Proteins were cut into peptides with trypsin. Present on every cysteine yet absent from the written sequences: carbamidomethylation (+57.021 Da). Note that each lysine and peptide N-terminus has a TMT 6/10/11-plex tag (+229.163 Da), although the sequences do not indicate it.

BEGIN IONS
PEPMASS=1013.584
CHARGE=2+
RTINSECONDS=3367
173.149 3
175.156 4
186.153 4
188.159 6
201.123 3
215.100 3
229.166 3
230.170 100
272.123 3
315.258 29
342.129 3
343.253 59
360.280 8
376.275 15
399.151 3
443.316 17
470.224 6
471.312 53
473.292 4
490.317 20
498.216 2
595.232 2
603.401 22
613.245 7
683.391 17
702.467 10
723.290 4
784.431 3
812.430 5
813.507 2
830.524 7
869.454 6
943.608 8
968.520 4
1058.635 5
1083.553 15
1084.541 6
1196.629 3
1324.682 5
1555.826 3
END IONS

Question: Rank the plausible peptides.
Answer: LQPDEGVDIQVLNK
Certainty: confident

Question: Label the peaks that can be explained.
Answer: 376.28 y1; 490.32 y2; 603.40 y3; 702.47 y4; 830.52 y5; 943.61 y6; 1058.64 y7; 1555.83 y12; 343.25 b1; 471.31 b2; 683.39 b4; 812.43 b5; 869.45 b6; 968.52 b7; 1083.55 b8; 1196.63 b9; 1324.68 b10; 473.29 y2-NH3; 813.51 y5-NH3; 315.26 a1; 443.32 a2; 784.43 a5; 215.10 int. VD; 272.12 int. GVD; 342.13 int. PDE; 399.15 int. PDEG; 498.22 int. PDEGV; 613.25 int. PDEGVD; 230.17 intact tag

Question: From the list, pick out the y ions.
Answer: y1, y2, y3, y4, y5, y6, y7 and y12.